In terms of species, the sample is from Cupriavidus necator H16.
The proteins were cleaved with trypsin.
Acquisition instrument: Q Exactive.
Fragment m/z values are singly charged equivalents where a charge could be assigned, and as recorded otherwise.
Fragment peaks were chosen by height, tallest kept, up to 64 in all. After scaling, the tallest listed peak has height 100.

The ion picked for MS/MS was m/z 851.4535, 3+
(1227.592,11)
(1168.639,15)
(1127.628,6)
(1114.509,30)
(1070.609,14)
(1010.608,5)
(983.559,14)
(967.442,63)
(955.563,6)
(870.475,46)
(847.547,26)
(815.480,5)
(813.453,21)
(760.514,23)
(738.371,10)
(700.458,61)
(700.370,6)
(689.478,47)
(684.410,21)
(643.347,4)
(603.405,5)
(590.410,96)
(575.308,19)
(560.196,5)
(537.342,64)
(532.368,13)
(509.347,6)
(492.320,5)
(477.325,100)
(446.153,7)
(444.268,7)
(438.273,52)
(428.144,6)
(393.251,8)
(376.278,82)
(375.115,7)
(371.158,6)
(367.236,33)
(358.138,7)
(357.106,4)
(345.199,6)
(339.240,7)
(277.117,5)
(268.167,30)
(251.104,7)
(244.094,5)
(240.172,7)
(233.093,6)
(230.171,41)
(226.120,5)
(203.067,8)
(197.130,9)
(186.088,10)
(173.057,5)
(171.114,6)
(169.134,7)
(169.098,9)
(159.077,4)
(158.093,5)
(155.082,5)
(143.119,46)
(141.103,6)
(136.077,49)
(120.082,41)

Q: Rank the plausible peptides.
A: (tmt)-DVMYNDFIVVGPASDPAGVK(tmt) (0.99)

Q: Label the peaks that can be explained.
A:
* 376.278 = y1
* 532.368 = y3
* 603.405 = y4
* 700.458 = y5
* 815.480 = y6
* 1070.609 = y9
* 1127.628 = y10
* 345.199 = b1
* 444.268 = b2
* 575.308 = b3
* 738.371 = b4
* 967.442 = b6
* 1114.509 = b7
* 1227.592 = b8
* 226.120 = int GPA
* 371.158 = int PASD
* 120.082 = imm(F)
* 136.077 = imm(Y)
* 230.171 = intact tag

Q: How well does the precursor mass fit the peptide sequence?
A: Calc. m/z 851.4539, error -0.4 ppm.